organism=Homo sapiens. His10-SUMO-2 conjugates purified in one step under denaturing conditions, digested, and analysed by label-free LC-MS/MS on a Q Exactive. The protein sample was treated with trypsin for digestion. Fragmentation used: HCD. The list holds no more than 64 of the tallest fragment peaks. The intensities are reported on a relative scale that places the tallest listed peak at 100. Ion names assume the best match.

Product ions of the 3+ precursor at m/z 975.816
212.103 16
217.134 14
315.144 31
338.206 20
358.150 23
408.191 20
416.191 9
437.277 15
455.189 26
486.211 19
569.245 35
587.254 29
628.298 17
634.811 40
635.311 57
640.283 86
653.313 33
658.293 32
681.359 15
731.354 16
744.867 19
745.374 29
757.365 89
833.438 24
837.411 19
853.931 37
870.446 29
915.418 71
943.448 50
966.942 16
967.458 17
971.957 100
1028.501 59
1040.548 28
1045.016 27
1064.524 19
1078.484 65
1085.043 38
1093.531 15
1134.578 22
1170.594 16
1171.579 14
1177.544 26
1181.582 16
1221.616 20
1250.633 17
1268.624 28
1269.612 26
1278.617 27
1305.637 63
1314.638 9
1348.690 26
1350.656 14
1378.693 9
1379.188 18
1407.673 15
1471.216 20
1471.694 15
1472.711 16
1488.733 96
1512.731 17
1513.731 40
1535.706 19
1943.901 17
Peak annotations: 408.19 = y3 +C[+57.0215]TK | 915.42 = y7 | 1078.48 = y8 +Y | 1177.54 = y9 +V | 1488.73 = y12 +PLT | 744.87 = y12^2 | 837.41 = y14^2 +GQ | 943.45 = y16^2 +PD | 971.96 = y17^2 +G | 1028.50 = y18^2 +I | 1085.04 = y19^2 +I | 1134.58 = y20^2 +V | 358.15 = b2 +[+43.0058]-QW | 486.21 = b3 +Q | 587.25 = b4 +T | 658.29 = b5 +A | 757.37 = b6 +V | 870.45 = b7 +I | 1040.55 = b9 +IG | 1471.69 = y12-NH3 | 569.25 = b4-H2O | 640.28 = b5-H2O | 1250.63 = b22-H2O^2 | 315.14 = internal-WQ | 416.19 = internal-WQT | 745.37 = y12^2 M+1
Possible sequences: {"[+43.0058]-QWQTAVIIGPDGQPLTVYPC[+57.0215]HIC[+57.0215]TK": 0.99}
Modified residues: carbamylation on the N-terminus, carbamidomethylation on C20 and carbamidomethylation on C23 | Monoisotopic mass: 2924.4313 Da | Intensity explained: 55% | Cleavages seen: 14 of 24